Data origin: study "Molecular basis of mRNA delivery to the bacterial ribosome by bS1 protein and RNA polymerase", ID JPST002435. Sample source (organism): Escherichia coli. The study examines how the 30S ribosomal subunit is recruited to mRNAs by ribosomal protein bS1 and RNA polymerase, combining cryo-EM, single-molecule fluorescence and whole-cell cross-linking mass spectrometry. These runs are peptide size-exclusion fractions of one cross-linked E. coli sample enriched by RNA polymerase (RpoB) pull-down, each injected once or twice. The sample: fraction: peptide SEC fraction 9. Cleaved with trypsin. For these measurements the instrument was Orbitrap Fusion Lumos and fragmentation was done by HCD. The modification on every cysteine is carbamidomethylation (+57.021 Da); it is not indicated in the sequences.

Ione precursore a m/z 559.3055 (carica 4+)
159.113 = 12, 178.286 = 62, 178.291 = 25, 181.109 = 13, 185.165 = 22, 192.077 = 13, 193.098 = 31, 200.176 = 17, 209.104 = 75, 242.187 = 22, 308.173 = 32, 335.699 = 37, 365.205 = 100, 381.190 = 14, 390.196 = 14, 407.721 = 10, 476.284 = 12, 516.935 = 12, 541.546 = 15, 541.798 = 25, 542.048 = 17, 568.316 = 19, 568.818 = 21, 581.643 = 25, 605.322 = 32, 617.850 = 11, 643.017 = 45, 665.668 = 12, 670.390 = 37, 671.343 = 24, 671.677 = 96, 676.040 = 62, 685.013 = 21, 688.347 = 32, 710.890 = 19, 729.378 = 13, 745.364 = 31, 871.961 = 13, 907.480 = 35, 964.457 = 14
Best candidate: AHVIAGAGHWVHAEKPDAVLR
How sure: 90%
Modified residues: none
Molecular formula: C101H156N32O26
Calculated mass: 2233.1869 Da
Mass error: +2.7 ppm
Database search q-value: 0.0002
Source protein: Esterase YbfF (ybfF, P75736)
Organism: Escherichia coli
Neutral mass: 2233.193 Da
Order taken from the database: G6-H9, H12-K15, P16-R21
Peaks accounted for: 209.104 -> b2, 676.040 -> y19 3+, 643.017 -> y18 3+, 670.390 -> y6, 335.699 -> y6 2+, 907.480 -> y17 2+, 605.322 -> y17 3+, 308.173 -> b3, 581.643 -> y16 3+, 541.798 -> y20 4+ 13C, 568.818 -> y10 2+ 13C, 568.316 -> y10 2+, 710.890 -> y12 2+, 542.048 -> y20 4+ 13C2, 541.546 -> y20 4+, 871.961 -> y16 2+, 181.109 -> a2, 617.850 -> y11 2+, 407.721 -> b9 2+